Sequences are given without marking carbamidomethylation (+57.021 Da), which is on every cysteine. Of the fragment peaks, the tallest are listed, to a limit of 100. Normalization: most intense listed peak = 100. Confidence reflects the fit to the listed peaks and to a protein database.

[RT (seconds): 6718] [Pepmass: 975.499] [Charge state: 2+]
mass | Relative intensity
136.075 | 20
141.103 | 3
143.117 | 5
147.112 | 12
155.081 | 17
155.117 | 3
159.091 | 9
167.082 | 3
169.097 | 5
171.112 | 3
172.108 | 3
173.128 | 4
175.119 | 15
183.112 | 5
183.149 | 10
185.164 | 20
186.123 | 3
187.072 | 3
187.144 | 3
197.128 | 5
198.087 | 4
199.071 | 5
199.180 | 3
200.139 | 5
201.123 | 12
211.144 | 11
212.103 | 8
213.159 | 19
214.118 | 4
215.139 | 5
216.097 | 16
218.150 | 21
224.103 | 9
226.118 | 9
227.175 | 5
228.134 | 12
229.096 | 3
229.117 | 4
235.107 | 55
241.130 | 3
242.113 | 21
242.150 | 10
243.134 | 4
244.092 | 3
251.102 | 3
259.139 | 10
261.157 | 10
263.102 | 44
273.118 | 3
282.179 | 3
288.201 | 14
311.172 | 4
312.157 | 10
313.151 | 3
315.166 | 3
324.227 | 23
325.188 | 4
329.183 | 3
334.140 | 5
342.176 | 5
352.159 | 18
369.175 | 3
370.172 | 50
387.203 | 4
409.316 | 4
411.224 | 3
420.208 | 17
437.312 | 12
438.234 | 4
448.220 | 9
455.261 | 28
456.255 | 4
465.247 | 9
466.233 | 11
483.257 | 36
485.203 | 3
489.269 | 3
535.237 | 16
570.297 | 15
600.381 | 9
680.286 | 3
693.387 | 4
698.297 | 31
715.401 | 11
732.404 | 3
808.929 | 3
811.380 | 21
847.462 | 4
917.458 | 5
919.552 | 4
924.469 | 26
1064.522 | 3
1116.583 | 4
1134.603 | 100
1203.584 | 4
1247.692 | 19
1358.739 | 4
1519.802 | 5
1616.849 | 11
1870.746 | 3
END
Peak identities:
ion	m/z
y1 +K	147.11
y2 +A	218.15
y4 +SD	420.21
y5 +D	535.24
y6 +Y	698.30
y7 +L	811.38
y8 +L	924.47
y10 +PI	1134.60
y11 +L	1247.69
y14 +GSQ	1519.80
y15 +P	1616.85
y15 2+	808.93
b2 +DF	263.10
b3 +A	334.14
y2-H2O	200.14
y2-NH3	201.12
y3-H2O	315.17
y6-H2O	680.29
y10-H2O	1116.58
a2	235.11
int(AP-CO)	141.10
int(PG)	155.08
int(AP)	169.10
int(LP-CO)	183.15
int(DA)	187.07
int(SQ-H2O)	198.09
int(IL-CO)	199.18
int(LP)	211.14
int(SQ)	216.10
int(PGS-H2O)	224.10
int(APG)	226.12
int(IL)	227.18
int(PGS)	242.11
int(QL)	242.15
int(GSQ)	273.12
int(SQL-H2O)	311.17
int(APGS)	313.15
int(LPI)	324.23
int(SQL)	329.18
int(PGSQ)	370.17
int(LPIL)	437.31
int(PGSQL)	483.26
int(PILLYD)	715.40
immonium Y	136.08
Shortlist: {"DFAPGSQLPILLYDSDAK": "near certain, 99%"}
Formula: C89H136N20O29 | Explained intensity: 65% | Bonds covered: 12 of 17 | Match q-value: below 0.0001 | Protein: Chloride intracellular channel protein 3 (CLIC3, O95833) | Position in protein: 55-72 | Order not shown by the fragments: D1-F2, G5-Q7, P9-I10, S15-D16

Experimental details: Organism: Homo sapiens. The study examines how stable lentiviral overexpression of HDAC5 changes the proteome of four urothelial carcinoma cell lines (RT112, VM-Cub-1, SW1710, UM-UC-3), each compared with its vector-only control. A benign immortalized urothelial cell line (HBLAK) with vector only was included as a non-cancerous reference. Cells lysed in urea/thiourea/CHAPS buffer, proteins stacked in acrylamide gel, in-gel trypsin digestion; label-free LC-MS on Ultimate 3000 RSLC with 2 h gradient and Q Exactive Plus, data-dependent top10; MaxQuant LFQ. Sample conditions: strain: RT-112; material: cultured cells; genotype: HDAC5 overexpression (lentiviral); health: urothelial carcinoma; medium: DMEM GlutaMAX with 10% fetal calf serum. The digesting enzyme was trypsin. For these spectra the fragmentation method was HCD.